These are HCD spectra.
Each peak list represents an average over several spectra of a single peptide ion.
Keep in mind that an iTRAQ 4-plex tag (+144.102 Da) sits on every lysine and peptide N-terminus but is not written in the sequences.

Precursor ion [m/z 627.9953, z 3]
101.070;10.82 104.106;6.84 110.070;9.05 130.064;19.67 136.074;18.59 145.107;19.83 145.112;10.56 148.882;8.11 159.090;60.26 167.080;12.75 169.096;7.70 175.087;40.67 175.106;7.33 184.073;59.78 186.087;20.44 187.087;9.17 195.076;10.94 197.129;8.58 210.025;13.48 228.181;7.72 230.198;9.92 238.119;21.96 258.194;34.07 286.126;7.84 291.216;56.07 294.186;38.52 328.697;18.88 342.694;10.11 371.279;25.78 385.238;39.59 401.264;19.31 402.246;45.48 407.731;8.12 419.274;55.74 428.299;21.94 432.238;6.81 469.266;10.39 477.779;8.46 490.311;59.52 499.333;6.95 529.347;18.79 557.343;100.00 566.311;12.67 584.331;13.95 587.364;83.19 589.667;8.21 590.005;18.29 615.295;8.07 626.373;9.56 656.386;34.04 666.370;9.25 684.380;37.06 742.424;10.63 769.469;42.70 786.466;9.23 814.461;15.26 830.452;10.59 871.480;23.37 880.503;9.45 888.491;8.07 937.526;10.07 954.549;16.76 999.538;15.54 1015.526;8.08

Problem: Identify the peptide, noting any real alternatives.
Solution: LIGEAW(+15.99)GQLS(+79.97)PAQK
Certainty: 99%
Other possibilities: none found

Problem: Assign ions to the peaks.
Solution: 101.070 (imm Q), 145.107 (tag ion), 159.090 (imm W), 169.096 (internal-PA), 186.087 (internal-GQ), 230.198 (a1), 258.194 (b1), 291.216 (y1), 294.186 (y4^2), 328.697 (y5-H3PO4^2), 371.279 (b2), 385.238 (y6-H3PO4^2), 401.264 (y2-H2O), 402.246 (y2-NH3), 419.274 (y2), 428.299 (b3), 477.779 (y8-H3PO4^2), 490.311 (y3), 529.347 (a4), 557.343 (b4), 587.364 (y4), 656.386 (y5-H3PO4), 769.469 (y6-H3PO4), 830.452 (b6), 954.549 (y8-H3PO4), 1015.526 (b8)

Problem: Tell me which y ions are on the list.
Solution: y1, y2, y3 and y4.

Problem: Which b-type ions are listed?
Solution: b1, b2, b3, b4, b6 and b8.

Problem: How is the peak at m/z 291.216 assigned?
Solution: m/z 291.216 is y1: the last residue (K), charge 1+.